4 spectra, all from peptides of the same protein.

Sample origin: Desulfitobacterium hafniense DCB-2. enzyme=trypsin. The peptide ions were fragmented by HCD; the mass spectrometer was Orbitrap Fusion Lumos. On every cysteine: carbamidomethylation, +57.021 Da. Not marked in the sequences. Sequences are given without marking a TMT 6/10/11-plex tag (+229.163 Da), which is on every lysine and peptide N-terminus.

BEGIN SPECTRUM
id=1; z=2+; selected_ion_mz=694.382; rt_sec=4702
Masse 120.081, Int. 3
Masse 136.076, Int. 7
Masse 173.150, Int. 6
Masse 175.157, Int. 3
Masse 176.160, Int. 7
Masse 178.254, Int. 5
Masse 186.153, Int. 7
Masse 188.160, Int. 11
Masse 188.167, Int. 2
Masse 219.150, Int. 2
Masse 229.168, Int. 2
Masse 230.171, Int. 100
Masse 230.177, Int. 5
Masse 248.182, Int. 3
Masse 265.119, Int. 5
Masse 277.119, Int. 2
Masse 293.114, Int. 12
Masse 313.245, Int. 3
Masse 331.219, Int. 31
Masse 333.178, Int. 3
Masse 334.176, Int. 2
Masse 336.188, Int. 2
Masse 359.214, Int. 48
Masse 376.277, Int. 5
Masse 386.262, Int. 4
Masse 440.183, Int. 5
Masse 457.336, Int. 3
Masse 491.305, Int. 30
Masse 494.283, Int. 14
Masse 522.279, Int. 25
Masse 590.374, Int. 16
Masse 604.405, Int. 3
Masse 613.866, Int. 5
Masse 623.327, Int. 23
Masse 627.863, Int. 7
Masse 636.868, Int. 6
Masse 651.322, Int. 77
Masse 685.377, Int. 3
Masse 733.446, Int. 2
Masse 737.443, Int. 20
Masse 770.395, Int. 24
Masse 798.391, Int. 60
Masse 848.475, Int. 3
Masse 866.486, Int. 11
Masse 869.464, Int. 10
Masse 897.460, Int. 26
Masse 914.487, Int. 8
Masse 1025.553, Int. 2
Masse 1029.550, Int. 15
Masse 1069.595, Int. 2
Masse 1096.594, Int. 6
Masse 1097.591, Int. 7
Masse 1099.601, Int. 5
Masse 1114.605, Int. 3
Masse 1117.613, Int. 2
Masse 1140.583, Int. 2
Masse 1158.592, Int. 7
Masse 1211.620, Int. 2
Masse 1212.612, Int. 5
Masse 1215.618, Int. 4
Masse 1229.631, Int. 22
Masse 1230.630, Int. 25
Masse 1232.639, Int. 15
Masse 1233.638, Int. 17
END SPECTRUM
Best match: EYEFVKD - 0.99
Matched peaks:
y2	491.305
y3	590.374
y4	737.443
y5	866.486
y6	1029.550
b1	359.214
b2	522.279
b3	651.322
b4	798.391
b5	897.460
b6(2+)	627.863
y5-18	848.475
a1	331.219
a2	494.283
a3	623.327
a4	770.395
a5	869.464
p-18(2+)	685.377
internal-YE-28	265.119
internal-EF	277.119
internal-YE	293.114
internal-YEF	440.183
internal-VK	457.336
internal-FVK	604.405
internal-EFVK	733.446
imm F	120.081
imm Y	136.076
intact tag	230.171

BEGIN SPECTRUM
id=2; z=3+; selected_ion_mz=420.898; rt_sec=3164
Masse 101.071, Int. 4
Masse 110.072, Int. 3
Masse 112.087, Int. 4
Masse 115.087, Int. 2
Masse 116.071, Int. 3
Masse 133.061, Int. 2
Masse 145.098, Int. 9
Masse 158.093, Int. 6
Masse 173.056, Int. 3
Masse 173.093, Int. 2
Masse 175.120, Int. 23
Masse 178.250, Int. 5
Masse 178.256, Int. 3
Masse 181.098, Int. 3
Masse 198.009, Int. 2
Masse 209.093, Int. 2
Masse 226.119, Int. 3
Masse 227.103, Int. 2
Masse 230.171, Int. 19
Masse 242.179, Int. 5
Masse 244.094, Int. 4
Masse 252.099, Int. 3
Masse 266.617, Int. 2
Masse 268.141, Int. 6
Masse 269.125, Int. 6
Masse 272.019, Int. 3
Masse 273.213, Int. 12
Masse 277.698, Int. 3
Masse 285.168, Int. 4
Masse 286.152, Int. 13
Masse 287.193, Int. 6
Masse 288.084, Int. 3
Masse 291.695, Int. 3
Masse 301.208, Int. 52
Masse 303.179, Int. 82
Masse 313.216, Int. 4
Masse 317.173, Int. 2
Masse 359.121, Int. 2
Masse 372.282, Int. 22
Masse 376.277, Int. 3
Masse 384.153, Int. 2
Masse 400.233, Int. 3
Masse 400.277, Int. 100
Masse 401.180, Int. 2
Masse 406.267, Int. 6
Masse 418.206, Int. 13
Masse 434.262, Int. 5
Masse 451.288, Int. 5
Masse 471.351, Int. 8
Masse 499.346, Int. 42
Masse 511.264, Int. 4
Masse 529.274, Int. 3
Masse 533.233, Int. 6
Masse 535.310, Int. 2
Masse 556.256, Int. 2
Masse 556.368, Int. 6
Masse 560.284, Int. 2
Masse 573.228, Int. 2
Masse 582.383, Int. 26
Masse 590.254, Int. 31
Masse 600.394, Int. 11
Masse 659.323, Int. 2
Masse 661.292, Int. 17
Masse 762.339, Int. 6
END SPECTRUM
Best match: AVVTAGDDQR - 0.99
Matched peaks:
y1	175.120
y2	303.179
y3	418.206
y4	533.233
y5	590.254
y6	661.292
y7	762.339
b1	301.208
b2	400.277
b3	499.346
b4	600.394
y1-17	158.093
y2-18	285.168
y2-17	286.152
y3-17	401.180
y5-17	573.228
b4-18	582.383
a1	273.213
a2	372.282
a3	471.351
internal-TA-28	145.098
internal-GD	173.056
internal-TA	173.093
internal-DQ	244.094
internal-GDD	288.084
internal-DDQ	359.121
imm Q	101.071
imm R-17	112.087
intact tag	230.171

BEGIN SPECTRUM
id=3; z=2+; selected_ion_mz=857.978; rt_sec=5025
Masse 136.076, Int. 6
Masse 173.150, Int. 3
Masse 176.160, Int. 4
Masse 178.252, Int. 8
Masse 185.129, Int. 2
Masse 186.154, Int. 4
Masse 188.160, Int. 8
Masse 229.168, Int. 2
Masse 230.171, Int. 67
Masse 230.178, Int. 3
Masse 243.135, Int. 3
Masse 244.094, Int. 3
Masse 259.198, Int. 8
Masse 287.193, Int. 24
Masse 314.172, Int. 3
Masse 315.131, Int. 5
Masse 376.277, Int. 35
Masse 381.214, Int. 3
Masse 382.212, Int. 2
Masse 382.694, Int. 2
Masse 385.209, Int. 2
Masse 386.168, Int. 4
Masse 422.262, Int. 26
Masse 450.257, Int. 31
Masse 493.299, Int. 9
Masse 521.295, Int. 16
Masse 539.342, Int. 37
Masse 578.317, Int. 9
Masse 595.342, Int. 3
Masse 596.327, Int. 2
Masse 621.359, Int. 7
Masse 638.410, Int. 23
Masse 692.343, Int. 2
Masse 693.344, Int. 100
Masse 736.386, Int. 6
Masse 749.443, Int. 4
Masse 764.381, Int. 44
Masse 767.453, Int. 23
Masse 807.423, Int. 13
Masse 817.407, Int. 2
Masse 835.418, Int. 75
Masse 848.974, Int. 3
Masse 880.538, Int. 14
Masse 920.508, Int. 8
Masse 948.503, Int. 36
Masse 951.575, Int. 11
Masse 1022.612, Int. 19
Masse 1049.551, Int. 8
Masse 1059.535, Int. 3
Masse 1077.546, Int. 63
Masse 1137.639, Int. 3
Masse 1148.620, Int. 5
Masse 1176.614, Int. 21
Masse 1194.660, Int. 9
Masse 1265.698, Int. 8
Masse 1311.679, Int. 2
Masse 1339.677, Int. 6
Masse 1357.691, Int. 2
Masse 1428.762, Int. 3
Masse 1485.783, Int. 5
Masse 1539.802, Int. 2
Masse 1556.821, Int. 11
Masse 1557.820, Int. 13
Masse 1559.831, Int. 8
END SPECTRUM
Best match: GYAGDAAIEVYK - 0.99
Matched peaks:
y1	376.277
y2	539.342
y3	638.410
y4	767.453
y5	880.538
y6	951.575
y7	1022.612
y8	1137.639
y9	1194.660
y10	1265.698
y11	1428.762
b1	287.193
b2	450.257
b3	521.295
b4	578.317
b5	693.344
b6	764.381
b7	835.418
b8	948.503
b9	1077.546
b10	1176.614
b11	1339.677
y4-18	749.443
b7-18	817.407
b9-18	1059.535
a1	259.198
a2	422.262
a3	493.299
a6	736.386
a7	807.423
a8	920.508
a9	1049.551
a10	1148.620
a11	1311.679
p-18(2+)	848.974
internal-AI	185.129
internal-IE	243.135
internal-AGD	244.094
internal-AIE	314.172
internal-AGDA	315.131
internal-AAIE	385.209
imm Y	136.076
intact tag	230.171

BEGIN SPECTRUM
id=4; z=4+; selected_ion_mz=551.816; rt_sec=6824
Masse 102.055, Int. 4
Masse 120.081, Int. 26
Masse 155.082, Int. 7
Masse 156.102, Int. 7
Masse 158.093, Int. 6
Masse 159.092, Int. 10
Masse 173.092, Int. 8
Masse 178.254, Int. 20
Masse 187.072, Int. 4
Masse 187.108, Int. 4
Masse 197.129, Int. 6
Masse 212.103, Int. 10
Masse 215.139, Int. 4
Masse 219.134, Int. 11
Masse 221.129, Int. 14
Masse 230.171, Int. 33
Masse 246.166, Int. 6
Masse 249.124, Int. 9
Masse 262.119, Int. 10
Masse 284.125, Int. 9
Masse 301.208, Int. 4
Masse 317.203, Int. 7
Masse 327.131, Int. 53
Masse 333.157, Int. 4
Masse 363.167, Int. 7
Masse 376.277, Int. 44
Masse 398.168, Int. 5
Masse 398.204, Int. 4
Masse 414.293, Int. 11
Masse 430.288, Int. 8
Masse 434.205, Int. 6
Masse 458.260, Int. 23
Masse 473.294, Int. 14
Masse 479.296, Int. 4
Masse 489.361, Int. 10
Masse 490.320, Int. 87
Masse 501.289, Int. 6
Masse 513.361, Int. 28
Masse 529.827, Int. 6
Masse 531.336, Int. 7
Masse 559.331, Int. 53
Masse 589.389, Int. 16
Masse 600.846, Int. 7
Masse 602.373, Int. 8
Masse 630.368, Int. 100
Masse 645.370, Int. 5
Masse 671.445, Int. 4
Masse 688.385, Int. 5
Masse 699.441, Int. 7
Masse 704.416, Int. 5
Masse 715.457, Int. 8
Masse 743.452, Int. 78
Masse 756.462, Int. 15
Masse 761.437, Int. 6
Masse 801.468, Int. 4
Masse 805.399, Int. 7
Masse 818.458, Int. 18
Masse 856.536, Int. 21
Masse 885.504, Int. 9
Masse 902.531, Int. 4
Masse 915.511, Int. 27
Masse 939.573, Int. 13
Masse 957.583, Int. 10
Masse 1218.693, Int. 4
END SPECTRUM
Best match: SLEALLTFNAPGGDVNK - 0.99
Matched peaks:
y1	376.277
y2	490.320
y3	589.389
y4	704.416
y5	761.437
y6	818.458
y7	915.511
y7(2+)	458.260
b1	317.203
b2	430.288
b3	559.331
b4	630.368
b5	743.452
b6	856.536
b7	957.583
b9	1218.693
y2-17	473.294
b7-18	939.573
a3	531.336
a4	602.373
a5	715.457
internal-PG	155.082
internal-LT-18	197.129
internal-PGG	212.103
internal-LT	215.139
internal-TF-28	221.129
internal-TF	249.124
internal-FN	262.119
internal-PGGD	327.131
internal-FNA	333.157
internal-TFN	363.167
internal-TFNA	434.205
imm E	102.055
imm F	120.081
intact tag	230.171

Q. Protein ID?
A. FAD:protein FMN transferase (Dhaf_1499, B8FP26).

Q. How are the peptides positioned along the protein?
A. SLEALLTFNAPGGDVNK (97-113), GYAGDAAIEVYK (209-220), AVVTAGDDQR (273-282), EYEFVKD (374-380).

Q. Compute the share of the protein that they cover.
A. 46/380 residues (12%).